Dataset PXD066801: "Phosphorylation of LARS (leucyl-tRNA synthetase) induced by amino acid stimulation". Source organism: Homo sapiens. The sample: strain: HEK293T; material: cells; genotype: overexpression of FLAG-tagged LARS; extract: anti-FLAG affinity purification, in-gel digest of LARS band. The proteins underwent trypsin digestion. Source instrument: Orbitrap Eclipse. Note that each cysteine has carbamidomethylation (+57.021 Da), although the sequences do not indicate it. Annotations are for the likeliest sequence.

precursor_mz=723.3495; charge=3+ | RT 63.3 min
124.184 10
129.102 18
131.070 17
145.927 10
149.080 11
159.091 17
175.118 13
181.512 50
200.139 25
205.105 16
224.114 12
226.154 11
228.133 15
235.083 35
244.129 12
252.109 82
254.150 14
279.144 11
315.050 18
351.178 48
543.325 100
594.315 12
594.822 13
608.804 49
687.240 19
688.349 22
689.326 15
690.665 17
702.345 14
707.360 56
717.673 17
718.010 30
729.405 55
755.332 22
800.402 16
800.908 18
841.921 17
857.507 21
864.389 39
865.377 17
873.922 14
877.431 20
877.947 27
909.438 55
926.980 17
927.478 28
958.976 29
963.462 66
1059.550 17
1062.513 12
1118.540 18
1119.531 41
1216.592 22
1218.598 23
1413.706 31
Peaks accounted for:
175.118,y1
543.325,y5
729.405,y6
857.507,y7
1059.550,y9
594.315,y10^2
1413.706,y12
707.360,y12^2
800.402,y13^2
873.922,y14^2
909.438,y15^2
958.976,y16^2
252.109,b2
351.178,b3
755.332,b6
841.921,y14-64^2
235.083,b2-17
224.114,a2
717.673,parent-17^3
244.129,int DK
159.091,Imm-W
594.822,y10^2 M+1
718.010,parent-17^3 M+1
800.908,y13^2 M+1
Ranking:
1) NHVAM[Oxidation]WPEQSDKWPTAVR [0.99]
Molecular formula: C96H142N28O28S; Theoretical neutral mass: 2167.0269 Da; Matched intensity: 52%; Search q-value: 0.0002; From protein: Leucine--tRNA ligase, cytoplasmic (LARS1, Q9P2J5); Residues: 688-705; Cleavage: one end was not made by the enzyme; Stretches of unproven order: N1-H2, P7-E8, S10-D11, P14-V17